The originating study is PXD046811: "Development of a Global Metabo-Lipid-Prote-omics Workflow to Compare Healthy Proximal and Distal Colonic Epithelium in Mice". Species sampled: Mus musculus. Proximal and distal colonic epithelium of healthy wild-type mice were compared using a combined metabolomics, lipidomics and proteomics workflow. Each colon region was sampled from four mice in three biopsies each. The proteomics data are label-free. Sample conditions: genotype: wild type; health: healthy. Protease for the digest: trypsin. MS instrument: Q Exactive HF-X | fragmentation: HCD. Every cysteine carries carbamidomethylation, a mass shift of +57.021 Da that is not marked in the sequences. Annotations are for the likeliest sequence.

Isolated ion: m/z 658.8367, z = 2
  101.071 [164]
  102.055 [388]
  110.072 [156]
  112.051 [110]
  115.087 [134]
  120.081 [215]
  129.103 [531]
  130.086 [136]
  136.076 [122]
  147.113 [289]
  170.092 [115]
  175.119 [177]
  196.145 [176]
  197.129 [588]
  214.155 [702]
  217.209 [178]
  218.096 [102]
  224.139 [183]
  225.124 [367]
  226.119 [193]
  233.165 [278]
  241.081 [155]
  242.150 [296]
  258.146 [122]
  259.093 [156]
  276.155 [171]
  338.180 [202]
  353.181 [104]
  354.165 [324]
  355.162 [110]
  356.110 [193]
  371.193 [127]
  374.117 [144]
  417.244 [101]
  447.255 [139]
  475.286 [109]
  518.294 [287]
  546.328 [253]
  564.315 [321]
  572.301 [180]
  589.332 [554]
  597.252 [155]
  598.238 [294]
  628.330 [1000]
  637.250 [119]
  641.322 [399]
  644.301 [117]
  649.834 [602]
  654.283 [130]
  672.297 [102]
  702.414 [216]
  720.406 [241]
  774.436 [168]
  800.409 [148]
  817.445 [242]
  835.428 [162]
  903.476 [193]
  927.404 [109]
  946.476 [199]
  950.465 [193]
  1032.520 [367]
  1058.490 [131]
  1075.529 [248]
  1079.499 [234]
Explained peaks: 147.11 [y_1+ +K], 276.16 [y_2+ +E], 447.26 [y_3+ +K(+43.01)], 518.29 [y_4+ +A], 589.33 [y_5+ +A], 702.41 [y_6+ +I], 817.45 [y_7+ +D], 946.48 [y_8+ +E], 1075.53 [y_9+ +E], 242.15 [b_2+ +QL], 371.19 [b_3+ +E], 129.10 [y_1-H2O+], 130.09 [y_1-NH3+], 258.15 [y_2-H2O+], 572.30 [y_5-NH3+], 800.41 [y_7-NH3+], 1058.49 [y_9-NH3+], 224.14 [b_2-H2O+], 225.12 [b_2-NH3+], 353.18 [b_3-H2O+], 354.17 [b_3-NH3+], 597.25 [b_5-H2O+], 598.24 [b_5-NH3+], 101.07 [a_1+], 214.16 [a_2+], 649.83 [parent-H2O++], 241.08 [internal-EE-H2O], 259.09 [internal-EE], 356.11 [internal-EED-H2O], 374.12 [internal-EED], 102.06 [Imm-E]
Rank 1: QLEEDIAAK(+43.01)EK
Probability correct: 90%
Lower-ranked matches: -
Elemental formula: C55H93N15O22
Calculated mass: 1315.6620 Da
Mass error: -2.4 ppm
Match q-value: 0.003
Taxon: Mus musculus